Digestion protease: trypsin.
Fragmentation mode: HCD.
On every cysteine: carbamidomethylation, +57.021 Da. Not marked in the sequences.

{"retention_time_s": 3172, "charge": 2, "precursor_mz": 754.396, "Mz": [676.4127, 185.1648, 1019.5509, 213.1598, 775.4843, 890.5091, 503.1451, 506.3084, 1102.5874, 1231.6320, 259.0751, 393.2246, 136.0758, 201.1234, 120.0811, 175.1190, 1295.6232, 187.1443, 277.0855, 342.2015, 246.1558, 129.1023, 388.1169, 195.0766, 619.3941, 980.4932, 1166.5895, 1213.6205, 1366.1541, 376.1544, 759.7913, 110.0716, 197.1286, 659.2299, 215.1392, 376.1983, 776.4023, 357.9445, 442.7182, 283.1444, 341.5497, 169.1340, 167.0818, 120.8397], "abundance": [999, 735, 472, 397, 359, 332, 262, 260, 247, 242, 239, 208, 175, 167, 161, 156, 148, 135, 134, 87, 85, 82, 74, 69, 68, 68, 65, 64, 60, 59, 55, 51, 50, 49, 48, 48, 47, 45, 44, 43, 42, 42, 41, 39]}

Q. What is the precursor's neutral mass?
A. 1506.777 Da, found by subtracting 1.00728 from the m/z and multiplying the difference by 2.

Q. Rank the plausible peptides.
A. IVEM(ox)EDVGLLFAR (prob. 99%)

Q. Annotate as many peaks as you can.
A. 175.1190 y1; 246.1558 y2; 393.2246 y3; 506.3084 y4; 619.3941 y5; 676.4127 y6; 775.4843 y7; 890.5091 y8; 1019.5509 y9; 1166.5895 y10; 1295.6232 y11; 213.1598 b2; 342.2015 b3; 376.1983 y3-NH3; 1102.5874 y10-CH4SO; 1231.6320 y11-CH4SO; 185.1648 a2; 259.0751 internal-EM(ox)-H2O; 277.0855 internal-EM(ox); 376.1544 internal-VEM(ox); 120.0811 imm. F